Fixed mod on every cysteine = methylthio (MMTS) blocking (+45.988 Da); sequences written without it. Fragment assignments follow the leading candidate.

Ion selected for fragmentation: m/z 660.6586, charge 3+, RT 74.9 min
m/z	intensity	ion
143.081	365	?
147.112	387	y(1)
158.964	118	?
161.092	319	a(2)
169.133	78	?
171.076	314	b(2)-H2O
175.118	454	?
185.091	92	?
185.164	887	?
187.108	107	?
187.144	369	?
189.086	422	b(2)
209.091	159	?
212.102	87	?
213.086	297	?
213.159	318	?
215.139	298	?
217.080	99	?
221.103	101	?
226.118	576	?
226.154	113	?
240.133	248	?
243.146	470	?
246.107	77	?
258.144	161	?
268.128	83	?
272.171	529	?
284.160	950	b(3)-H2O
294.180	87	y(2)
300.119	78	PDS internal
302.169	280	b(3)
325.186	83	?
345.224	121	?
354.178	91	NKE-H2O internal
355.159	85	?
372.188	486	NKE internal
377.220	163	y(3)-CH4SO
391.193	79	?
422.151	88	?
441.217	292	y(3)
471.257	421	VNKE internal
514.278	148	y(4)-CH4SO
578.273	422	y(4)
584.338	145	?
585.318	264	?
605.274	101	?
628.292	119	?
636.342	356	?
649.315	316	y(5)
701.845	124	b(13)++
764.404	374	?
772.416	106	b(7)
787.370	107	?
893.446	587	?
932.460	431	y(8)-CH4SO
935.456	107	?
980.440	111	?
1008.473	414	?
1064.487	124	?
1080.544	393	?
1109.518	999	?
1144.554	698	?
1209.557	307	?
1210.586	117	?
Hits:
1) STLVNKEPDSM(ox)LAHM(ox)FK (prob. 0.99)
Modified residues: oxidation on M11 and oxidation on M15 | Molecular formula: C85H138N22O28S2 | Calculated monoisotopic mass: 1978.9492 Da | Explained intensity: 33% | Bond coverage: 8 of 16 | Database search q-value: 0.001 | Protein match: BTB/POZ domain-containing protein KCTD9 (KCTD9, Q7L273) | Position in protein: 105-121 | Organism: Homo sapiens | Order taken from the database: S1-T2, V4-E7, P8-L12

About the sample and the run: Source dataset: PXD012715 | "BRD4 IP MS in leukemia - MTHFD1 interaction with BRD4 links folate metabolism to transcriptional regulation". The biological material was derived from Homo sapiens. Sample conditions: strain: MV4-11; material: nuclear extract of leukemia cells; treatment: anti-BRD4 pull-down; extract: BRD4 immunopurification, on-bead digest. The digesting enzyme was trypsin. The instrument was Q Exactive, and the fragmentation method was HCD.